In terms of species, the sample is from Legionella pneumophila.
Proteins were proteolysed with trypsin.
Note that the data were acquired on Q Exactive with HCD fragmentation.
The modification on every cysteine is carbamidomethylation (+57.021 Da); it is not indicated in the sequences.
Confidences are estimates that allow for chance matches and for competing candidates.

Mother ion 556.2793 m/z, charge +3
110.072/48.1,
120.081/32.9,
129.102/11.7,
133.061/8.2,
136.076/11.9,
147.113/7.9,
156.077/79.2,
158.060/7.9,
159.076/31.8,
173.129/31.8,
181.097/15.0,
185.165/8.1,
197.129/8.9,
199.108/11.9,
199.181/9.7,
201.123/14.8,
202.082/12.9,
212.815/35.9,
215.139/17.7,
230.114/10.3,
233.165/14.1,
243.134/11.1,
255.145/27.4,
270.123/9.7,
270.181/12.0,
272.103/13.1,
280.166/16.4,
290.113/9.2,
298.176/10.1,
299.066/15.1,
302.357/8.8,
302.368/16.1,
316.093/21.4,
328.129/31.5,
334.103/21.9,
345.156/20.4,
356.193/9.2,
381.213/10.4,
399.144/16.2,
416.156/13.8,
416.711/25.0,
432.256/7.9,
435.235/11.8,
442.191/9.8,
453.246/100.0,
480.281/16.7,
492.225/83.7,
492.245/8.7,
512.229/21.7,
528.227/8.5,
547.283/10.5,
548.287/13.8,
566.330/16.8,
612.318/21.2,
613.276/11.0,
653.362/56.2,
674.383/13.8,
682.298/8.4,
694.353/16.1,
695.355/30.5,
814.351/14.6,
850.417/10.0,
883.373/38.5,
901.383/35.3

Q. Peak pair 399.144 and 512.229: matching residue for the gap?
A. Taking the difference yields 113.085, in agreement with leucine or isoleucine (L/I), residue mass 113.084.

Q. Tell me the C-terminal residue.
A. Histidine (H)

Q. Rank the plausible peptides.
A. M[Oxidation]NHITSNSISLPTVH
Probability correct: 0.98

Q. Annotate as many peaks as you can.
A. 110.072 is imm. H | 156.077 is y1 | 255.145 is y2 | 280.166 is internal SLP-H2O | 298.176 is internal SLP | 356.193 is y3 | 399.144 is b3 | 435.235 is y4-H2O | 442.191 is b8-H2O(2+) | 453.246 is y4 | 512.229 is b4 | 566.330 is y5 | 613.276 is b5 | 653.362 is y6 | 682.298 is b6-H2O | 814.351 is b7 | 883.373 is b8-H2O | 901.383 is b8

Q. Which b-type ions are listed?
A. b3, b4, b5, b7 and b8.

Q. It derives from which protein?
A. IcmF protein (icmF, O54529), residues 379 to 393; the same sequence is also encoded elsewhere (other genes: 3).